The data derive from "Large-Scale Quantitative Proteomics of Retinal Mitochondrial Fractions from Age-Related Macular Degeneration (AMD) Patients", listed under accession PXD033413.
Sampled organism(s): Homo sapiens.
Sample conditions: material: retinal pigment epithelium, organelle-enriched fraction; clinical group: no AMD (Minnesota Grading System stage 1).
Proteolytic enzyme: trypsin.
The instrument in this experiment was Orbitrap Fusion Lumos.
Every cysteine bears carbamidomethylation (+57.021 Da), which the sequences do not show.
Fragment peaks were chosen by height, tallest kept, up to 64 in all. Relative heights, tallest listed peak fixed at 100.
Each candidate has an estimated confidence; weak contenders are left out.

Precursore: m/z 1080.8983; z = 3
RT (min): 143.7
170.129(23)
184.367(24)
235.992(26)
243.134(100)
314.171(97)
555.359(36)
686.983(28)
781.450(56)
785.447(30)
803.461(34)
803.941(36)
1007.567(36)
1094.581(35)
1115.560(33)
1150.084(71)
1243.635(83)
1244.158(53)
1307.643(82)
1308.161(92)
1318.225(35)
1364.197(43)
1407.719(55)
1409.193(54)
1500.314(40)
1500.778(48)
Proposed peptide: IEALSIESVASCLFDRLELSPEPEGPLLR
Estimated probability: 0.90
Close rivals: none
Calculated mass: 3239.6748 Da; Mass error: -0.5 ppm; Share of listed intensity explained: 52%; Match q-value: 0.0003; Precursor neutral mass: 3239.673 Da; Residues whose order the peaks leave open: I1-E2, E7-V9, A10-D15, R16-L19, P21-E22, P23-E24, G25-R29
Fragment matches:
ion	m/z
b2	243.134
b3	314.171
y5	555.359
y7	781.450
y14²⁺	803.461
y9	1007.567
y10	1094.581
y20²⁺	1150.084
y23²⁺	1307.643
y24²⁺	1364.197
y25²⁺	1407.719